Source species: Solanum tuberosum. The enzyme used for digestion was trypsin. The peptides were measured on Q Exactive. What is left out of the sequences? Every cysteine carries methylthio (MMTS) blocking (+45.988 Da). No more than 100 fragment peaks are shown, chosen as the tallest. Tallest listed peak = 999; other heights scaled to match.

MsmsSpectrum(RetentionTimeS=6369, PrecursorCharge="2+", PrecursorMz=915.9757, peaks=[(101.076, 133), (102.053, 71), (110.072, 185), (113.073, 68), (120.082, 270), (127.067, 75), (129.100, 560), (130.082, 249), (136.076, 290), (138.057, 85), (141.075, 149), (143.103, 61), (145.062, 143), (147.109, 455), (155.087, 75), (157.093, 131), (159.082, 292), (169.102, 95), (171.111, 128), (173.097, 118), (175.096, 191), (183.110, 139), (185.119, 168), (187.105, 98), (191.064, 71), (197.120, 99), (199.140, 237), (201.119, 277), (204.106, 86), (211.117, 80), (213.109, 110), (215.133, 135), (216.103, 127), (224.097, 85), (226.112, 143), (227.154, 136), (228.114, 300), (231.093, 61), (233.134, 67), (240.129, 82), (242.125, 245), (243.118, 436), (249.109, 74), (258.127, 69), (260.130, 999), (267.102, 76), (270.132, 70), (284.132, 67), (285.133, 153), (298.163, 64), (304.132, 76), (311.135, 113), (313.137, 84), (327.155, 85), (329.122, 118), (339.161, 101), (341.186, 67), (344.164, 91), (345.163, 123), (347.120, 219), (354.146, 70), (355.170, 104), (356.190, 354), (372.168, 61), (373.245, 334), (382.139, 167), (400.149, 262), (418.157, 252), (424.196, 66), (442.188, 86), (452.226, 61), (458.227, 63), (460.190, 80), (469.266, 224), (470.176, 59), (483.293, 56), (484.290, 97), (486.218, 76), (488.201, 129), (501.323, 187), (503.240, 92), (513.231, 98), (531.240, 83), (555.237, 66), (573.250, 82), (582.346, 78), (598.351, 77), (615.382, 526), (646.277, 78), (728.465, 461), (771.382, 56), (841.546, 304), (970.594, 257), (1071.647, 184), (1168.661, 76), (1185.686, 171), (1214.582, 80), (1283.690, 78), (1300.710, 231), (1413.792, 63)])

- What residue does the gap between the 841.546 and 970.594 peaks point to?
  That is a gap of 129.048, so it matches glutamate (E) (residue mass 129.043).

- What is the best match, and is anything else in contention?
  * ASSGDLDNTEIINQILK: high, 99%

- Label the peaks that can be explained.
  - 347.120: int. SSGD
- 356.190: int. INQ
- 400.149: b5-18
- 418.157: b5
- 458.227: int. NTEI
- 513.231: b6-18
- 531.240: b6
- 598.351: y5-17
- 615.382: y5
- 728.465: y6
- 841.546: y7
- 970.594: y8
- 1071.647: y9
- 1168.661: y10-17
- 1185.686: y10
- 1283.690: y11-17
- 1300.710: y11
- 1413.792: y12

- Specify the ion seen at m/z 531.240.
  You are looking at b6 at m/z 531.240, which corresponds to the first 6 residues (ASSGDL), charge 1+.